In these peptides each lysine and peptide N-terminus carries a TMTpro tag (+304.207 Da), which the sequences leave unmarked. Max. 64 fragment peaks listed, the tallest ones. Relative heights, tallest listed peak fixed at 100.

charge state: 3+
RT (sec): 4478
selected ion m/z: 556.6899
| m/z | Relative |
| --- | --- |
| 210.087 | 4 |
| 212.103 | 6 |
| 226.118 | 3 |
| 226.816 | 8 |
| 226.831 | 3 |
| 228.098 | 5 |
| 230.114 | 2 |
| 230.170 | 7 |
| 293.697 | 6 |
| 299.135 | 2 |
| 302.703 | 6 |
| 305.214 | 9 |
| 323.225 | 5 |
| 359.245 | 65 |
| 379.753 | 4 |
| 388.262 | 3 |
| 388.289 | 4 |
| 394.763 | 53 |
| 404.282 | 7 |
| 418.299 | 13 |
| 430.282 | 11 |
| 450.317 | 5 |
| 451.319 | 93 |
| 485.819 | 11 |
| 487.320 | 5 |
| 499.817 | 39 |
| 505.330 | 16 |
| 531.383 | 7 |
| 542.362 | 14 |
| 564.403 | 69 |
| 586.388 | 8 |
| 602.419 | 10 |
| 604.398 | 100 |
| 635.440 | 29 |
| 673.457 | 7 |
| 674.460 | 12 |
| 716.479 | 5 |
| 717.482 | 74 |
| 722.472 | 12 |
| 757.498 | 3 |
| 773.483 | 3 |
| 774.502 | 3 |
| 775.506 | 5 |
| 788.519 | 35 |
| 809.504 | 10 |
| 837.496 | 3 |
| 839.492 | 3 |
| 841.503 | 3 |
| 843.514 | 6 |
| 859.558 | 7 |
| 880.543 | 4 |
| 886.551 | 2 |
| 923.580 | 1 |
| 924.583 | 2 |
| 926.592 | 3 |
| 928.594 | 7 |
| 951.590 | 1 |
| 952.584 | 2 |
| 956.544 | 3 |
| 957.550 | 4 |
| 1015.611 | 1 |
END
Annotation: y1+ at 451.319, y2+ at 564.403, y3+ at 635.440, y4+ at 722.472, y5+ at 809.504, y6+ at 880.543, b1+ at 404.282, b2+ at 505.330, b3+ at 604.398, b4+ at 717.482, b5+ at 788.519, b6+ at 859.558, b2-H2O+ at 487.320, b3-H2O+ at 586.388, b8-H2O+ at 1015.611, internal AAS-H2O at 212.103, internal AAS at 230.114, tag ion at 305.214
Call: VTVLAASSALK - 99%
Chemical formula: C63[13C]14H136N14[15N]4O21
Monoisotopic mass: 1667.0479 Da
Share of listed intensity explained: 57%
Order not fixed by the main ion series: none

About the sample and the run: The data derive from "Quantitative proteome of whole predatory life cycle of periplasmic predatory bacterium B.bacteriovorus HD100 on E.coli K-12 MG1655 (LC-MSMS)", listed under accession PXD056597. Species sampled: Bdellovibrio bacteriovorus HD100. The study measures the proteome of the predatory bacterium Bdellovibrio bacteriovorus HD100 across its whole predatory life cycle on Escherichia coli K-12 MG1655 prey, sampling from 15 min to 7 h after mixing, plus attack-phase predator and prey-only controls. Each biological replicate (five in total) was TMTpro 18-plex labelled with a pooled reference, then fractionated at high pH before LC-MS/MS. Recorded for this sample: strain: HD100 and K-12 MG1655; material: cell pellet; genotype: wild type; medium: Ca/HEPES buffer. Proteins were subjected to digestion with trypsin. Acquired on Orbitrap Fusion Lumos.